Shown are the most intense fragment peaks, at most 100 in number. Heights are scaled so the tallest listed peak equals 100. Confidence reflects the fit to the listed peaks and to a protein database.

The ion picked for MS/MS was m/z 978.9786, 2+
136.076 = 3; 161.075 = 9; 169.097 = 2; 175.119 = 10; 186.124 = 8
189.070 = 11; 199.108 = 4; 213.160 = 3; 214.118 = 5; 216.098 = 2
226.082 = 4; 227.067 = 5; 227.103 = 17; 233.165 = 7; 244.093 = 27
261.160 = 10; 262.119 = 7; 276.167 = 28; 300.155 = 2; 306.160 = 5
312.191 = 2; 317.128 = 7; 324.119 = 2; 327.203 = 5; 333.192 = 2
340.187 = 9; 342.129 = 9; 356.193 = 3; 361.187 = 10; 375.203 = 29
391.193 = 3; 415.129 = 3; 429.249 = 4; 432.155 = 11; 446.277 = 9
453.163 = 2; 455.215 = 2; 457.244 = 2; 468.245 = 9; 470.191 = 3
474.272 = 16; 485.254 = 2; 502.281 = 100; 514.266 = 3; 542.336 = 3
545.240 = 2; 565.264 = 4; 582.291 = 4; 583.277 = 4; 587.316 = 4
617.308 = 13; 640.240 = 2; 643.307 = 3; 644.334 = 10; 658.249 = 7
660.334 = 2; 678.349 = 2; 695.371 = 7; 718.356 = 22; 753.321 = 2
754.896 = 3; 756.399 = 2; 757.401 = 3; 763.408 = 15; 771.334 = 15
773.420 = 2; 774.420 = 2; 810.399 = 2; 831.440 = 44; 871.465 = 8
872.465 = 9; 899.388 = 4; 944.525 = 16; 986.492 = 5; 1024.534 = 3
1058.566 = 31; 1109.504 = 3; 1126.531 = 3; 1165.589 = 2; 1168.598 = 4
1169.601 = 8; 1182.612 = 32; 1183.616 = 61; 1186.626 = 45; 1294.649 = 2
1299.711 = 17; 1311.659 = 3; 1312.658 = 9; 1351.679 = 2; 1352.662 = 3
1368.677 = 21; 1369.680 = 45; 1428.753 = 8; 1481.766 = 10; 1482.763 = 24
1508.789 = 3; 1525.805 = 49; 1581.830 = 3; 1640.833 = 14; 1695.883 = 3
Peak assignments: 175.119 is y1 | 306.160 is y2 | 502.281 is y4 | 617.308 is y5 | 718.356 is y6 | 831.440 is y7 | 944.525 is y8 | 1058.566 is y9 | 1186.626 is y10 | 1299.711 is y11 | 1428.753 is y12 | 1525.805 is y13 | 763.408 is y13²⁺ | 1640.833 is y14 | 189.070 is b2 | 317.128 is b3 | 432.155 is b4 | 658.249 is b6 | 771.334 is b7 | 899.388 is b8 | 1126.531 is b10 | 485.254 is y4-NH3 | 1169.601 is y10-NH3 | 1508.789 is y13-NH3 | 754.896 is y13-NH3²⁺ | 415.129 is b4-NH3 | 640.240 is b6-H2O | 753.321 is b7-H2O | 1109.504 is b10-NH3 | 161.075 is a2 | 199.108 is internal PE-CO | 216.098 is internal QD-CO | 227.103 is internal PE | 244.093 is internal QD | 324.119 is internal DPE-H2O | 340.187 is internal PEI | 342.129 is internal DPE | 356.193 is internal IQN | 455.215 is internal DPEI | 468.245 is internal PEIQ | 470.191 is internal QDPE | 582.291 is internal PEIQN | 695.371 is internal PEIQNI
Call: GMQDPEIQNILTDPVMR - very high, 99%
Modified residues: none
Formula: C82H137N23O28S2
Monoisotopic mass: 1955.9445 Da
Mass error: -0.9 ppm
Explained intensity: 55%
Bonds covered: 14 of 16
Observed mass: 1955.943 Da
Residues whose order the peaks leave open: G1-M2, P14-V15
Likely interfering peptide: IFNVLGEPVDNLGPVDTR, 2+, precursor 978.02. Ions: 261.160 is b2 | 276.167 is y2 | 375.203 is b3 | 391.193 is y3 | 474.272 is b4 | 587.316 is y5 | 644.334 is y6 | 773.420 is b7 | 871.465 is y8 | 986.492 is y9 | 1182.612 is y11 | 1311.659 is y12 | 1368.677 is y13 | 1481.766 is y14

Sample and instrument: Derived from Arabidopsis thaliana. The sample: material: seedlings; time: 8 days growth, 6 h biotin labelling; medium: liquid medium; extract: streptavidin-purified biotinylated proteins, on-bead trypsin digest. Digestion was done with trypsin. The mass spectrometer used for acquisition was Q Exactive Plus.